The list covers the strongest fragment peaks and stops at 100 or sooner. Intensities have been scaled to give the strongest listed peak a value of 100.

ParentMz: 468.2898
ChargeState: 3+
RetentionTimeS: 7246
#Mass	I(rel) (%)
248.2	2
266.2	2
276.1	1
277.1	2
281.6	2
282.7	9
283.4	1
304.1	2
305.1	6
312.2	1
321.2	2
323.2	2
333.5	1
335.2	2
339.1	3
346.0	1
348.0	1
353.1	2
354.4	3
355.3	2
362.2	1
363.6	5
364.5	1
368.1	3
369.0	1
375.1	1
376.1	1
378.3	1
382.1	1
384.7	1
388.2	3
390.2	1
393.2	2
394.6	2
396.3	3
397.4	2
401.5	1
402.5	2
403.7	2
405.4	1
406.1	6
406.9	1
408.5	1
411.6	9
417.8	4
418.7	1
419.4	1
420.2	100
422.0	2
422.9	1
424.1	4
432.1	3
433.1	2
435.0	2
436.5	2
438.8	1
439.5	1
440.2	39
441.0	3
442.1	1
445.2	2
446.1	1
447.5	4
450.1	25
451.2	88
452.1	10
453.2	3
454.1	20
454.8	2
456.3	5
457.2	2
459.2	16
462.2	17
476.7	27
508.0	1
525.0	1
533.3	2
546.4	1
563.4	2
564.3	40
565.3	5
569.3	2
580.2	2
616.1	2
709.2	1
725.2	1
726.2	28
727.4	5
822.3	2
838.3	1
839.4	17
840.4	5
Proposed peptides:
1) (+304.21)-GYSNLLK(+304.21) - firm, 99%
PTMs: a TMTpro tag on the N-terminus and a TMTpro tag on K7
Monoisotopic mass: 1401.8477 Da
Precursor error: -0.1 ppm
Matched intensity: 67%
Backbone bonds with an ion: 5 of 6
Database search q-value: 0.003
Source protein: Probable ATP-dependent RNA helicase DDX5 (Ddx5, Q61656)
Position in protein: 517-523
Protein's organism: Mus musculus
Order not shown by the fragments: G1-Y2
Fragment annotation: 451.2 is y1, 564.3 is y2, 282.7 is y2++, 396.3 is y4++, 440.2 is y5++, 726.2 is b4, 363.6 is b4++, 839.4 is b5, 420.2 is b5++, 476.7 is b6++, 411.6 is b5-H2O++ or b5-NH3++, 462.2 is precursor-H2O+++, 452.1 is y1 isotope, 565.3 is y2 isotope, 727.4 is b4 isotope, 840.4 is b5 isotope

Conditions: The material is from Mus musculus. The study asks how acute loss of H3K4me3, induced by auxin-triggered degradation of the SET1/COMPASS subunit DPY30 in mouse embryonic stem cells, affects RNA polymerase II transcription. In this dataset the RNA polymerase II interactome is compared between DMSO-treated (0 h) and auxin-treated (8 h) DPY30-mAID cells, using RNA polymerase II and IgG immunoprecipitations quantified together by TMTpro multiplexing. Experimental condition: strain: E14 embryonic stem cells, DPY30-mAID; material: cells; extract: immunoprecipitate; mixed conditions: vehicle (DMSO) 0 h and auxin 8 h; anti-RNA polymerase II and IgG control pull-downs. Peptides were generated by digestion with trypsin. Instrument and fragmentation method: Orbitrap Fusion Lumos, CID. Low-resolution MS/MS; allow 0.5 m/z on fragment masses.